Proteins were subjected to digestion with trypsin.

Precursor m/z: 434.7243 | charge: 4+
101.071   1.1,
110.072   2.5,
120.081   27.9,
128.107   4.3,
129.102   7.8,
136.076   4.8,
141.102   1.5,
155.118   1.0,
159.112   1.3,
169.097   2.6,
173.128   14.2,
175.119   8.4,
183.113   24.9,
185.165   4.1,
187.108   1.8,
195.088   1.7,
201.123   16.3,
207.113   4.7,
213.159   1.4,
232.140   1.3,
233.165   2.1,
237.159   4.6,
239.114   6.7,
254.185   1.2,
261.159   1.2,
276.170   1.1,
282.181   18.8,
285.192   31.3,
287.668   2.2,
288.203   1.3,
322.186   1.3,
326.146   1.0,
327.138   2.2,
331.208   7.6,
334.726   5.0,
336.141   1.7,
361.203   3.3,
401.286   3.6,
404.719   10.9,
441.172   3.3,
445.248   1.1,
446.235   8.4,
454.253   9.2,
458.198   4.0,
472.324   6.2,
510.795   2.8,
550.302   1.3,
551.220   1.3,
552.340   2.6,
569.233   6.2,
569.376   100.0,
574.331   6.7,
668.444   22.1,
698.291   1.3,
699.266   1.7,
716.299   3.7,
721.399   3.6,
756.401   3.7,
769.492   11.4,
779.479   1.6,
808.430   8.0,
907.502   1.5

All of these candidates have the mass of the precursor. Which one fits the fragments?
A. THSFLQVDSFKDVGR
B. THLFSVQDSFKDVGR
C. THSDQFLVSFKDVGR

C = THSDQFLVSFKDVGR.

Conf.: 0.99
Labelled peaks:
immonium F 120.081
y7^2 404.719
y8^2 454.253
y4 446.235
y1 175.119
y7 808.430
y3 331.208
y5 574.331
b2 239.114
b5 569.233
b6 716.299
y6 721.399
y6^2 361.203
b4 441.172
y9^2 510.795
immonium H 110.072
y5^2 287.668
b6-NH3 699.266
y8 907.502
y2 232.140
b6-H2O 698.291
b5-H2O 551.220
y8-H2O^2 445.248
immonium Q 101.071
b3 326.146